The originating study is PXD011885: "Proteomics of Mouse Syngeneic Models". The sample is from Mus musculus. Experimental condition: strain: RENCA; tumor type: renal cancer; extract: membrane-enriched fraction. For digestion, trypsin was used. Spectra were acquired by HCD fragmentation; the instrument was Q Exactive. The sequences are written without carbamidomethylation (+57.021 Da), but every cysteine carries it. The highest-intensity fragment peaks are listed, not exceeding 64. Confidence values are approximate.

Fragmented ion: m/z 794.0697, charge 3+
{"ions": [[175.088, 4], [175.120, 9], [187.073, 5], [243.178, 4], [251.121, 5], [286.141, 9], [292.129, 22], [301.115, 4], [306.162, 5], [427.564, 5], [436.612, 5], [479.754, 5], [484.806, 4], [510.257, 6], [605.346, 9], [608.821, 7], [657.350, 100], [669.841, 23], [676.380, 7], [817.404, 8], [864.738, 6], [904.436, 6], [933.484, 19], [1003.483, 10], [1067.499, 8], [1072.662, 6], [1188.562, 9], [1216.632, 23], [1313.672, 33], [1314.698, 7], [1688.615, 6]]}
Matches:
* YQVLDGEVYPPSVEQASVLMR 0.90
Bonds covered: 9 of 20
Protein's organism: Mus musculus
Ions assigned: 175.120: y1, 187.073: int GE, 286.141: int LDG, 292.129: b2, 306.162: y2, 510.257: int PPSVE, 605.346: y5, 608.821: y11++, 657.350: y12++, 676.380: y6, 904.436: b8, 933.484: y8, 1067.499: b9, 1216.632: y11, 1313.672: y12